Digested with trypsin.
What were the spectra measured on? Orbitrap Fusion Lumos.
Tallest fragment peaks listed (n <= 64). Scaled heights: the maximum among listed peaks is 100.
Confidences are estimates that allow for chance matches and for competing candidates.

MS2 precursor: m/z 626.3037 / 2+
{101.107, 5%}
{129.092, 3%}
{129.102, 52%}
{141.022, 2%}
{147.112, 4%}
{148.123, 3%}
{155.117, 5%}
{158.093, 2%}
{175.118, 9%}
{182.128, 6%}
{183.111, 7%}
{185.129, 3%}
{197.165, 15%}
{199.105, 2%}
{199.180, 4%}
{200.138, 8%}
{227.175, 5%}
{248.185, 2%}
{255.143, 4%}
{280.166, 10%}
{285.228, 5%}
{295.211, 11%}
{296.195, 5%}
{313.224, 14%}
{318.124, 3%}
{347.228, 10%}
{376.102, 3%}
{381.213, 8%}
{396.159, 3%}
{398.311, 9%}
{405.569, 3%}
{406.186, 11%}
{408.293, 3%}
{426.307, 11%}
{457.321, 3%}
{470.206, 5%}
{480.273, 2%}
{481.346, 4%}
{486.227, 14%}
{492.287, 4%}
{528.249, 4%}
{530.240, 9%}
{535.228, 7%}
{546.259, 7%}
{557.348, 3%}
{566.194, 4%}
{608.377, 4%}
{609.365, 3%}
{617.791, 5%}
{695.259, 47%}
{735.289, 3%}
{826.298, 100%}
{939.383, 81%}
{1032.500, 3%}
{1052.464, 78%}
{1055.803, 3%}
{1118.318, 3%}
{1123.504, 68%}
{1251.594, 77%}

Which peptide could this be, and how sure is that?
KALLMC[+57.0215]EAC[+57.0215]R [very strong, 99%]

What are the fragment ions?
175.118 (y1+), 406.186 (y3+), 535.228 (y4+), 695.259 (y5+), 826.298 (y6+), 939.383 (y7+), 1052.464 (y8+), 1123.504 (y9+), 200.138 (b2+), 313.224 (b3+), 426.307 (b4+), 557.348 (b5+), 158.093 (y1-NH3+), 318.124 (y2-NH3+), 182.128 (b2-H2O+), 183.111 (b2-NH3+), 295.211 (b3-H2O+), 296.195 (b3-NH3+), 408.293 (b4-H2O+), 530.240 (b9-H2O++), 101.107 (a1+), 285.228 (a3+), 398.311 (a4+), 617.791 (parent-NH3++), 1251.594 (parent+), 185.129 (AL internal), 199.180 (LL-CO internal), 227.175 (LL internal)

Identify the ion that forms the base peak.
At m/z 826.298: y6+, corresponding to the last 6 residues (MCEACR), charge 1+.

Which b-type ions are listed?
b2, b3, b4 and b5.

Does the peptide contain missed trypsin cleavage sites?
1 found, after K1.